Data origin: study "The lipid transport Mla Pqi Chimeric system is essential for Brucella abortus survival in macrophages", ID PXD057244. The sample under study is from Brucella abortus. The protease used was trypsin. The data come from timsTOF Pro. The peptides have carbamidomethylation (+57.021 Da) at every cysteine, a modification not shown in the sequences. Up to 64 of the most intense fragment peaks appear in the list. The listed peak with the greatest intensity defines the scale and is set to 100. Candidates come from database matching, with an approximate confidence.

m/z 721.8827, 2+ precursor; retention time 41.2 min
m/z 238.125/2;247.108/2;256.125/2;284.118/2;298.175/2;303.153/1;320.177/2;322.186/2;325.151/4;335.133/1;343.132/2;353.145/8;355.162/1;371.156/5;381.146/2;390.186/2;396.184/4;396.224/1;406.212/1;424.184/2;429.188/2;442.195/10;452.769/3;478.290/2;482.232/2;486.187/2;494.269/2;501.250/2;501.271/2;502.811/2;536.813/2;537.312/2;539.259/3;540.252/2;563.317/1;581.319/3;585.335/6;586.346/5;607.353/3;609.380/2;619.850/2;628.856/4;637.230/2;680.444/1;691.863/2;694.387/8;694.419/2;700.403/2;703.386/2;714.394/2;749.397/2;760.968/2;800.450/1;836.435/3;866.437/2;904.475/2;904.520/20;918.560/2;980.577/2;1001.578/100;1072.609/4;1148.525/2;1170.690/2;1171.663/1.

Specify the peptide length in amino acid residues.
It contains 14 residues.

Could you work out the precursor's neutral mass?
First m/z − 1.00728, then × 2: 1441.751 Da.

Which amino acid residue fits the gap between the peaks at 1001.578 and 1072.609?
Taking the difference yields 71.031, in agreement with alanine (A), residue mass 71.037.

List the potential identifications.
  ADSPAPPLSALTFR (99%)

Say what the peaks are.
298.175 → internal-PLS
322.186 → y2
353.145 → b4-H2O
371.156 → b4
406.212 → y3-NH3
424.184 → b5-H2O
442.195 → b5
452.769 → y8++
536.813 → y10++
537.312 → y10++ iso1
563.317 → internal-PAPPLS
585.335 → y11++
607.353 → y5
619.850 → y12-H2O++
628.856 → y12++
694.387 → y6
749.397 → b8
904.520 → y8
1001.578 → y9
1072.609 → y10

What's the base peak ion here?
The peak at m/z 1001.578 is assigned to y9, which represents the last 9 residues (PPLSALTFR), charge 1+.

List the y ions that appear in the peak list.
y2, y5, y6, y8, y9, y10, y11 and y12.

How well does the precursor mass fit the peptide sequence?
Taking 721.8855 as the calculated m/z, the error equals -3.9 ppm.

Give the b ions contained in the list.
b4, b5 and b8.